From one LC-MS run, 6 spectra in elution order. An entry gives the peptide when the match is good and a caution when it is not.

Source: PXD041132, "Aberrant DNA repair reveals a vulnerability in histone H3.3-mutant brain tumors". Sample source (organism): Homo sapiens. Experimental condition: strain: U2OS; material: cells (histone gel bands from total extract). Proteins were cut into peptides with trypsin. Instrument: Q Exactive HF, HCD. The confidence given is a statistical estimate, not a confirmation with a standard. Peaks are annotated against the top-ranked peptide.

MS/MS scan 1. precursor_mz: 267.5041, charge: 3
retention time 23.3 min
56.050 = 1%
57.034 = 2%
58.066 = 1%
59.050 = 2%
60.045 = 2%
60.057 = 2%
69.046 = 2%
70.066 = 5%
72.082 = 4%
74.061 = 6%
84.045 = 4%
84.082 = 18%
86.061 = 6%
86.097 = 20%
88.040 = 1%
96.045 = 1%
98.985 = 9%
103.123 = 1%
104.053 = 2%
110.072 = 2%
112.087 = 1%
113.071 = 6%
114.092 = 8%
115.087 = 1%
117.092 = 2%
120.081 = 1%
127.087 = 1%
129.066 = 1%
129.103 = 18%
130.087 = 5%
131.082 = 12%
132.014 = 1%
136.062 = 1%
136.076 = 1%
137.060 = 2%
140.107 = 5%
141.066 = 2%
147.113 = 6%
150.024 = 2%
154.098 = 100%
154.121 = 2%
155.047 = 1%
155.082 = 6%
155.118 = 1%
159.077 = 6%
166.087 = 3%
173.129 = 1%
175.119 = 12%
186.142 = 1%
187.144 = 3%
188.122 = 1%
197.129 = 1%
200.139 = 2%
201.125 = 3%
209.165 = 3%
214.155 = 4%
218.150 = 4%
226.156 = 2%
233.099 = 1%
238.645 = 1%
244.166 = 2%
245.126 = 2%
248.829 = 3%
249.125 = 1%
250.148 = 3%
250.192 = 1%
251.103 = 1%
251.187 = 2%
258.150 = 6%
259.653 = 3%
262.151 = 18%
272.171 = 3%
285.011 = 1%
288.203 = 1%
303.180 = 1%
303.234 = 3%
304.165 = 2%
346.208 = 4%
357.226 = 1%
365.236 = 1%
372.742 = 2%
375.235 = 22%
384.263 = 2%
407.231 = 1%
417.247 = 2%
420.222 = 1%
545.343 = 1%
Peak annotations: y1 = 147.113, y1++ = 74.061, y2 = 218.150, y4 = 346.208, y5 = 417.247, y6 = 545.343, y7++ = 365.236, b3 = 384.263, y1-H2O = 129.103, y1-NH3 = 130.087, y2-H2O = 200.139, y2-NH3 = 201.125, imm. K-NH3 = 84.082
ID: AK[+56.0262]KAGAAK
How sure: doubtful
Also possible: AKK[+56.0262]AGAAK - doubtful
Too few site-determining ions to place the modification firmly.

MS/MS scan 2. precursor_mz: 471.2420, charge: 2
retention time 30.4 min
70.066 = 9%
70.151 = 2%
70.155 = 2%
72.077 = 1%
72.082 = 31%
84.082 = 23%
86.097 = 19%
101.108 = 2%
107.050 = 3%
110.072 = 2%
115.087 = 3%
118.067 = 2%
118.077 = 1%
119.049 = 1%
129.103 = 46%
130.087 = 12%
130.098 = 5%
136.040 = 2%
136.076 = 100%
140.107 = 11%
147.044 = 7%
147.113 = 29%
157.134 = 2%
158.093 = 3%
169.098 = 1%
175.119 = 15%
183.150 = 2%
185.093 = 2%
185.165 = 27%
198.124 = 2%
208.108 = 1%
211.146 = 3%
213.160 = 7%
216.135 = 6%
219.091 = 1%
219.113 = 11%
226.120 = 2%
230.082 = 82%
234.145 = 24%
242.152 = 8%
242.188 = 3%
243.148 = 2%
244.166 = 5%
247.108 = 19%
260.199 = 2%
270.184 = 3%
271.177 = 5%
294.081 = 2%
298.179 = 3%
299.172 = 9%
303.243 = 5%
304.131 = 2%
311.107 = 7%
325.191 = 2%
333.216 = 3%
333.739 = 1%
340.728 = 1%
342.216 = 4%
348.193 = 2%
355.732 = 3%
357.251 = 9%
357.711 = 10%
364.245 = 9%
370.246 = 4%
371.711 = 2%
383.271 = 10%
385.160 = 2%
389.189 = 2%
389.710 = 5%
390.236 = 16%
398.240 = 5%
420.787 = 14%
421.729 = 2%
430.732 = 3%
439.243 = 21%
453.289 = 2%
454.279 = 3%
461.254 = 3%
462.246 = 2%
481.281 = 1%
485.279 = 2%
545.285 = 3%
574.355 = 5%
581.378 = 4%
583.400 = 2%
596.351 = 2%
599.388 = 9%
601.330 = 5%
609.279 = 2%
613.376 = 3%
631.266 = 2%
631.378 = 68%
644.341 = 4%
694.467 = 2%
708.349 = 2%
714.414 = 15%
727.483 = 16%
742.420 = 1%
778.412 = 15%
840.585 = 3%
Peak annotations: y1 = 147.113, y2 = 234.145, y3 = 333.216, y4 = 390.236, y5 = 574.355, y6 = 631.378, y7 = 778.412, y7++ = 389.710, b2 = 311.107, b5 = 609.279, y1-H2O = 129.103, y1-NH3 = 130.087, y2-H2O = 216.135, y7-CH4SO = 714.414, y7-CH4SO++ = 357.711, b2-CH4SO = 247.108, b3-CH4SO = 304.131, b6-CH4SO = 644.341, b7-H2O++ = 389.189, precursor-CH4SO++ = 439.243, int(GK[+56.0262]G) = 299.172, int(GK[+56.0262]GV) = 398.240, imm. V = 72.082, imm. K-NH3 = 84.082, imm. K = 101.108, imm. Y = 136.076
ID: YM[+15.9949]GK[+56.0262]GVSK
How sure: fairly confident
Also possible: -
Mods: oxidation on M2 and propionylation on K4
Monoisotopic mass: 940.4688 Da
Intensity explained: 54%
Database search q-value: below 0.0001

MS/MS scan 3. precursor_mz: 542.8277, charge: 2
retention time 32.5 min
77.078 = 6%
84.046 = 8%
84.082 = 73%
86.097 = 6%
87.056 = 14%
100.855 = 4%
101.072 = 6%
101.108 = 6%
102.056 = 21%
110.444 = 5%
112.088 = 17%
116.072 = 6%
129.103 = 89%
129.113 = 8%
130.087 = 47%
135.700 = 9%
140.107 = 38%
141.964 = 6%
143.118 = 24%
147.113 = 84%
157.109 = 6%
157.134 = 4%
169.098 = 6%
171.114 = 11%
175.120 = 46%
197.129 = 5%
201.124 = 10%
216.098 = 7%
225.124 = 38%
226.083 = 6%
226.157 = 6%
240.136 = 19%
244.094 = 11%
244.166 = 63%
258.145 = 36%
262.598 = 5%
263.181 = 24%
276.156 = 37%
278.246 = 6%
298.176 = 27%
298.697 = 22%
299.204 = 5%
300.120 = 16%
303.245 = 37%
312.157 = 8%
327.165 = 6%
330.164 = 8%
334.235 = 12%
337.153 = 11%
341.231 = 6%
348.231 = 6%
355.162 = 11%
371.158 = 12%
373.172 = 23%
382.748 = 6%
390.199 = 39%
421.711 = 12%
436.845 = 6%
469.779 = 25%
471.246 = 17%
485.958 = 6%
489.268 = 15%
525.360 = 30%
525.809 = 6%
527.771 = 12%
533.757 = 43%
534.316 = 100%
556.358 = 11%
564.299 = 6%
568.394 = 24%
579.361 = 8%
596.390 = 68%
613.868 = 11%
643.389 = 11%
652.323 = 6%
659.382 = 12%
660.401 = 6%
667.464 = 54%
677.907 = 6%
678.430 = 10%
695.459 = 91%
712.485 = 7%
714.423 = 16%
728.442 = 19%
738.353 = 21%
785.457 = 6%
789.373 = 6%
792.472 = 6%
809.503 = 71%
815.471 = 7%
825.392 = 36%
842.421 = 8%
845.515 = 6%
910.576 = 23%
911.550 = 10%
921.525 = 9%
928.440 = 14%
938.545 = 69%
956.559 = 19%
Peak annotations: y1 = 147.113, y2 = 276.156, y3 = 390.199, y4 = 489.268, y7 = 815.471, b3 = 341.231, b4++ = 263.181, b5 = 596.390, b5++ = 298.697, b6 = 695.459, b6++ = 348.231, b7 = 809.503, b8 = 938.545, b8++ = 469.779, y1-H2O = 129.103, y1-NH3 = 130.087, y2-H2O = 258.145, y3-NH3 = 373.172, b5-NH3 = 579.361, b6-NH3 = 678.430, b7-NH3 = 792.472, b8-NH3 = 921.525, a1 = 129.113, a5 = 568.394, a6 = 667.464, precursor-NH3++ = 534.316, int(AV-CO) = 143.118, int(AV) = 171.114, int(NE-CO) = 216.098, int(NE-H2O) = 226.083, int(NE) = 244.094, imm. E-H2O = 84.046, imm. K-NH3 = 84.082, imm. L/I = 86.097, imm. N = 87.056, imm. K = 101.108, imm. E = 102.056, imm. R-NH3 = 112.088
ID: RIAK[+56.0262]AVNEK
How sure: fairly confident
Also possible: -
Mods: propionylation on K4
Monoisotopic mass: 1083.6400 Da
Intensity explained: 58%
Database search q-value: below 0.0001

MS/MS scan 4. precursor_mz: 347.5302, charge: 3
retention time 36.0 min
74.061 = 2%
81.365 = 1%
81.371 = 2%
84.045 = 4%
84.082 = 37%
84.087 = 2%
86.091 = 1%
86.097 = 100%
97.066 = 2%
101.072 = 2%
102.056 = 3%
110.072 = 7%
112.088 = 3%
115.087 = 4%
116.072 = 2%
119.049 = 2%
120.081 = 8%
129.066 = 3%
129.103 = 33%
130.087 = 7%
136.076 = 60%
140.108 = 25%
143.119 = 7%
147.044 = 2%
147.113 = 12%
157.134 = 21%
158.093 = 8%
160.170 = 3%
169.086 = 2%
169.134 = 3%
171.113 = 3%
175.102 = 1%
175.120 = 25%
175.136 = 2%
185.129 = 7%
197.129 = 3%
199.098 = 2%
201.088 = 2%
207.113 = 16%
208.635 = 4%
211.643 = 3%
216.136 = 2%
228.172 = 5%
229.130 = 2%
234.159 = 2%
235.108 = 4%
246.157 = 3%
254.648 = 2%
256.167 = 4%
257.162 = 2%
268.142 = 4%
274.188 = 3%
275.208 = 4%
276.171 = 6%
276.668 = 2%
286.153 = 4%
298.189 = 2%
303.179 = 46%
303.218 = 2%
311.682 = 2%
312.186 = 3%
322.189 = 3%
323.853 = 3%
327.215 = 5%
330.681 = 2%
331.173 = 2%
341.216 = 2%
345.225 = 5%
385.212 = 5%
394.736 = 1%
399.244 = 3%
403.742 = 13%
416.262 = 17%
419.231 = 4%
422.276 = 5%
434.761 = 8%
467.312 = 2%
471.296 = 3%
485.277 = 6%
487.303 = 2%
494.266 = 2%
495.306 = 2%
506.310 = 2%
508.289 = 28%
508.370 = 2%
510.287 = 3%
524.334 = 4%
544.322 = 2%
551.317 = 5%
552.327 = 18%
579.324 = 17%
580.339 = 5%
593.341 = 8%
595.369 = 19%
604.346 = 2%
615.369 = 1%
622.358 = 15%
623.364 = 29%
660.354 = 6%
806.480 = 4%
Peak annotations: y1 = 147.113, y1++ = 74.061, y2 = 275.208, y3 = 422.276, y3++ = 211.643, y4 = 551.317, y5 = 622.358, y5++ = 311.682, y6 = 806.480, y6++ = 403.742, y7++ = 485.277, y7+++ = 323.853, b2 = 235.108, b3 = 419.231, y1-H2O = 129.103, y1-NH3 = 130.087, y5-H2O = 604.346, y6-H2O++ = 394.736, a2 = 207.113, int(K[+56.0262]AE) = 385.212, imm. E-H2O = 84.045, imm. K-NH3 = 84.082, imm. E = 102.056, imm. F = 120.081, imm. Y = 136.076
ID: AYK[+56.0262]AEFKK
How sure: leaning
Also possible: -

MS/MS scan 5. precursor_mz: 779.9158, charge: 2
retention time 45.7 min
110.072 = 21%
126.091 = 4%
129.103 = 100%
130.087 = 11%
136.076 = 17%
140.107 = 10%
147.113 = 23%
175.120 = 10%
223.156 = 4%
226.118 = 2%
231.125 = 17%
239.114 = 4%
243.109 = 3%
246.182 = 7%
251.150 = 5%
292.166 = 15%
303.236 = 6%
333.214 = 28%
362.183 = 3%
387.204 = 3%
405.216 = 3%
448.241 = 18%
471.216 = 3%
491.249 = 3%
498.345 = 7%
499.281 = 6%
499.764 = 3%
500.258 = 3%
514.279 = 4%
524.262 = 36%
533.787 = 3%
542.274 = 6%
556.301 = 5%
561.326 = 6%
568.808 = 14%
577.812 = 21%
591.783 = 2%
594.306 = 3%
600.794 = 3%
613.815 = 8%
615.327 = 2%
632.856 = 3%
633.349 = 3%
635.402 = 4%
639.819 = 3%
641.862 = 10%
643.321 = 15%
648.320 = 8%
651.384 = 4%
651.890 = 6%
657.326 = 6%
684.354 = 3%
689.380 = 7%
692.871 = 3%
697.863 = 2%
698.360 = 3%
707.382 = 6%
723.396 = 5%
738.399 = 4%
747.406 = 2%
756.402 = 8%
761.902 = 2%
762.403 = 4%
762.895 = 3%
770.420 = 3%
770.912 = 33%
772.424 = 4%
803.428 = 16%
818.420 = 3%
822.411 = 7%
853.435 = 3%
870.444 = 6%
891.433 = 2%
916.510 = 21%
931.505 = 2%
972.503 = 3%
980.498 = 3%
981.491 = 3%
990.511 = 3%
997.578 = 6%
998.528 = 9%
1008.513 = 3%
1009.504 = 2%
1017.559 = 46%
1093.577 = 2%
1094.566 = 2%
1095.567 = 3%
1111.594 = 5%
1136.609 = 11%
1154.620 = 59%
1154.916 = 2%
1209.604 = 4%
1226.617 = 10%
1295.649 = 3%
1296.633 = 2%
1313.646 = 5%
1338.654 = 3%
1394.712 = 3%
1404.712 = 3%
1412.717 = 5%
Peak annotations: no assignments
ID: unassigned

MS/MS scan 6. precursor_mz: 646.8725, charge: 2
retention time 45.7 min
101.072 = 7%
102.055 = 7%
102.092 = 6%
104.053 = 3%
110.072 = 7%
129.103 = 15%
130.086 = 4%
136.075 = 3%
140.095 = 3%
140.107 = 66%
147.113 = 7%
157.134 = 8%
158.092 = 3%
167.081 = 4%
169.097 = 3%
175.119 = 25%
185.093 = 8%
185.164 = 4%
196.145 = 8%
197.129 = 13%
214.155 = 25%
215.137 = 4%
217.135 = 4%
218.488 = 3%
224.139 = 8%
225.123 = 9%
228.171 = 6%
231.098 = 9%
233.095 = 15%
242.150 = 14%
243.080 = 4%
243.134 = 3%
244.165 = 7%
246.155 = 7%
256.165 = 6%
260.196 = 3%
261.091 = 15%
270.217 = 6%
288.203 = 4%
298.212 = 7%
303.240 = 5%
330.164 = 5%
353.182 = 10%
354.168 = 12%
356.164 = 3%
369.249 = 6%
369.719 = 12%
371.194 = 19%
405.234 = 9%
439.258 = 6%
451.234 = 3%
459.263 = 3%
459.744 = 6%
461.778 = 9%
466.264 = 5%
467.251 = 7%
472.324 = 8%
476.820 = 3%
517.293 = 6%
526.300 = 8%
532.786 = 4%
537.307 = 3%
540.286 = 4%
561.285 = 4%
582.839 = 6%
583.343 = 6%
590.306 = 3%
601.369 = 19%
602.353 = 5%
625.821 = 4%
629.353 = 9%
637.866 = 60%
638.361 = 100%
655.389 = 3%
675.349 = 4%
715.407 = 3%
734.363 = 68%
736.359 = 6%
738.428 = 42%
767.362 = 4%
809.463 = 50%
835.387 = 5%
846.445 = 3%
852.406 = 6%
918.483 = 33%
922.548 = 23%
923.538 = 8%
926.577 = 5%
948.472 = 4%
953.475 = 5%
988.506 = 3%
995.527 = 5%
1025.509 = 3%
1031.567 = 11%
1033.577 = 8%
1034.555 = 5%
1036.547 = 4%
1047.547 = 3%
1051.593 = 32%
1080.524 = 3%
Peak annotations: y1 = 175.119, y2 = 288.203, y3 = 472.324, y4 = 601.369, y5 = 738.428, y5++ = 369.719, y6 = 809.463, y6++ = 405.234, y7 = 922.548, y7++ = 461.778, y8 = 1051.593, y8++ = 526.300, y9++ = 582.839, b2 = 242.150, b3 = 371.194, y1-NH3 = 158.092, y8-H2O = 1033.577, y8-NH3 = 1034.555, y8-H2O++ = 517.293, b2-H2O = 224.139, b2-NH3 = 225.123, b3-H2O = 353.182, b3-NH3 = 354.168, b4-H2O = 466.264, b4-NH3 = 467.251, b5-H2O = 537.307, b6-NH3 = 675.349, b8-NH3 = 988.506, a1 = 101.072, a2 = 214.155, precursor-H2O++ = 637.866, precursor-NH3++ = 638.361, int(LE) = 243.134, int(K[+56.0262]L-CO) = 270.217, int(K[+56.0262]L) = 298.212, int(HEK[+56.0262]) = 451.234, imm. E = 102.055, imm. H = 110.072, y9++ M+1 = 583.343
ID: QLEIAHEK[+56.0262]LR
How sure: fairly confident
Also possible: -
Mods: propionylation on K8
Monoisotopic mass: 1291.7248 Da
Intensity explained: 55%
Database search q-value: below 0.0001